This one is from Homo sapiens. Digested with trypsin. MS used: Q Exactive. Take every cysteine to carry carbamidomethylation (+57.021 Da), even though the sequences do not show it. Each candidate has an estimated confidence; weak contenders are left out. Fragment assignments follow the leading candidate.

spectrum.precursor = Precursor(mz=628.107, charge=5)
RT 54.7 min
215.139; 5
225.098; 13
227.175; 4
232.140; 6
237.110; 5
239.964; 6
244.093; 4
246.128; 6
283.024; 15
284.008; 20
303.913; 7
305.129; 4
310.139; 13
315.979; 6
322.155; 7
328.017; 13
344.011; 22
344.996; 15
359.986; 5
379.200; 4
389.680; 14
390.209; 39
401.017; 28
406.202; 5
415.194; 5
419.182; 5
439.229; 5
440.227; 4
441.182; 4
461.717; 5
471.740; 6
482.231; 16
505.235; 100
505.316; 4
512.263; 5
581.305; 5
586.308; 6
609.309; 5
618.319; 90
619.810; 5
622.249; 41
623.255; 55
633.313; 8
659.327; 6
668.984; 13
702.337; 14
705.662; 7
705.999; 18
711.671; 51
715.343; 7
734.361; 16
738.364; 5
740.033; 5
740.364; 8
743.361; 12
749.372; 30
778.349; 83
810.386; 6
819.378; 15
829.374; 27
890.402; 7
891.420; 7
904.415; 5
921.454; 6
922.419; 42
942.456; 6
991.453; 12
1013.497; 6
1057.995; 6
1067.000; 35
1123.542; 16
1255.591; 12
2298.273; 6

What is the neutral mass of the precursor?
The calculation (m/z − 1.00728) × 5 returns 3135.499 Da.

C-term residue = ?
Arginine (R)

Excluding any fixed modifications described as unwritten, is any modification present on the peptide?
No, nothing to report.

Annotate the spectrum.
internal TI at 215.139, b2 at 225.098, internal LL at 227.175, internal EN at 244.093, y6(2+) at 389.680, y3 at 390.209, b7(2+) at 415.194, b4 at 439.229, b8(2+) at 471.740, y4 at 505.235, y5 at 618.319, b11-NH3(2+) at 619.810, b18(3+) at 711.671, b6 at 715.343, b19(3+) at 749.372, y6 at 778.349, b7 at 829.374, b8 at 942.456, b9 at 1013.497, b18-H2O(2+) at 1057.995, b18(2+) at 1067.000, b19(2+) at 1123.542

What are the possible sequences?
HSTIFENLANKADRDQYELLCLDNTR
Match probability: 0.99

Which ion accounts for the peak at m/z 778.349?
m/z 778.349: y6, the last 6 residues (CLDNTR), charge 1+.

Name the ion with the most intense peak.
The ion observed at m/z 505.235 is y4. It represents the last 4 residues (DNTR), charge 1+.

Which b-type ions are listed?
b2, b4, b6, b7, b8, b9, b18 and b19.

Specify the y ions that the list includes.
y3, y4, y5 and y6.